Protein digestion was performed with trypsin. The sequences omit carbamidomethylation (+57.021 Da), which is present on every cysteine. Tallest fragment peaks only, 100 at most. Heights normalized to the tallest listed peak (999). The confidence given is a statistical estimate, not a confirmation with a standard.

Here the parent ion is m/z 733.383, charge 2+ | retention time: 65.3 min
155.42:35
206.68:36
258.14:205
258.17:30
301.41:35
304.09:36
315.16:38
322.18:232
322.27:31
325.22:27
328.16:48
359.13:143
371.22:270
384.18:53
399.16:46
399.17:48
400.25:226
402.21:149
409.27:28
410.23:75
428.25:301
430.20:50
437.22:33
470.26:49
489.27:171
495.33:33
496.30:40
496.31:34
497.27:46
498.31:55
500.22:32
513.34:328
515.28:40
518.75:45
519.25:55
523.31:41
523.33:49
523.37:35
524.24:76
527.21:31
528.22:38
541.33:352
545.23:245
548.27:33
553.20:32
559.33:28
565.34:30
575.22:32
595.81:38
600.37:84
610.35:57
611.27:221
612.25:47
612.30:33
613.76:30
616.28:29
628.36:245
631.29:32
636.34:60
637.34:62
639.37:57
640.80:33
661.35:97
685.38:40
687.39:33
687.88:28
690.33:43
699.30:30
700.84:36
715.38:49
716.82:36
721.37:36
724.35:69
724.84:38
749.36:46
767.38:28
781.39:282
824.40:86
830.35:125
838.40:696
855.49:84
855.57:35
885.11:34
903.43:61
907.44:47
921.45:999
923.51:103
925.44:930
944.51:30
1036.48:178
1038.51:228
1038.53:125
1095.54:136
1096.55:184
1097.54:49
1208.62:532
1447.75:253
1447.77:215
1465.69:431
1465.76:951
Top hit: SGLLGLSGGLSSDFR (secure)
Molecular formula: C63H104N18O22 | Theoretical neutral mass: 1464.7573 Da | Explained intensity: 54% | Bond coverage: 12 of 14 | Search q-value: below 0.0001 | Precursor neutral mass: 1464.751 Da | Order taken from the database: S1-G2, F14-R15
Peak annotations:
b3 258.14
internal-GLSG 315.16
y2 322.18
b4 371.22
b5-H2O 410.23
b5 428.25
y3 437.22
a6 513.34
b6-H2O 523.33
y4 524.24
b6 541.33
y11 2+ 548.27
y12-H2O 2+ 595.81
a7 600.37
b7-H2O 610.35
y5 611.27
b7 628.36
y13 2+ 661.35
b8 685.38
y6 724.35
y7 781.39
y8 838.40
b10 855.49
y9-H2O 907.44
y9 925.44
y10 1038.53
y11 1095.54
y11 M+1 1096.55
y12 1208.62
parent 1465.76